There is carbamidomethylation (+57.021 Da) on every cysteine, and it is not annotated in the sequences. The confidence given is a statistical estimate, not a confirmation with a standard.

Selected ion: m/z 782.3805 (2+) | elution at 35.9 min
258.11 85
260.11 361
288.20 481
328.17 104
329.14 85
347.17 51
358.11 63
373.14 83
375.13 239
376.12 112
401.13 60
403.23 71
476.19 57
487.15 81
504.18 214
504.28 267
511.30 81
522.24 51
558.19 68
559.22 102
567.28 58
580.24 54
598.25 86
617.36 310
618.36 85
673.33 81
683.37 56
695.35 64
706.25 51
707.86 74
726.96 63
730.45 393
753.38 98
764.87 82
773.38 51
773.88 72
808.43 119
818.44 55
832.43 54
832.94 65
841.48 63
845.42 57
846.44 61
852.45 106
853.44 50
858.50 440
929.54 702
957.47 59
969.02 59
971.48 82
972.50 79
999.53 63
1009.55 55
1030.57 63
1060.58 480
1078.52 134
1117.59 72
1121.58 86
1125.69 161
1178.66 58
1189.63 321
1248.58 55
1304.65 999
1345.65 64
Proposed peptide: MQDEMAQLLTDLR (near certain, 99%)
Mods: none
Formula: C64H110N18O23S2
Theoretical neutral mass: 1562.7433 Da
Precursor mass error: +2.0 ppm
Source protein: Sigma-54 dependent transcriptional regulator (MXAN_5680, Q1D0K5)
Order taken from the database: M1-Q2, L12-R13
Peak assignments:
260.11  b2
288.20  y2
358.11  b3-17
373.14  QDE internal
375.13  b3
376.12  DEM internal
403.23  y3
487.15  b4-17
504.18  b4
504.28  y4
617.36  y5
706.25  b6
707.86  y12-18^2
730.45  y6
773.38  precursor-18^2
773.88  precursor-18^2 isotope
841.48  y7-17
858.50  y7
929.54  y8
1060.58  y9
1189.63  y10
1304.65  y11

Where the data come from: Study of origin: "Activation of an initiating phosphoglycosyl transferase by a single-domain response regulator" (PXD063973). Organism: Myxococcus xanthus DK 1622. The sample: strain: DK1622 background; material: cells. Cleaved with trypsin. Which instrument and fragmentation? Orbitrap Exploris 480 and HCD.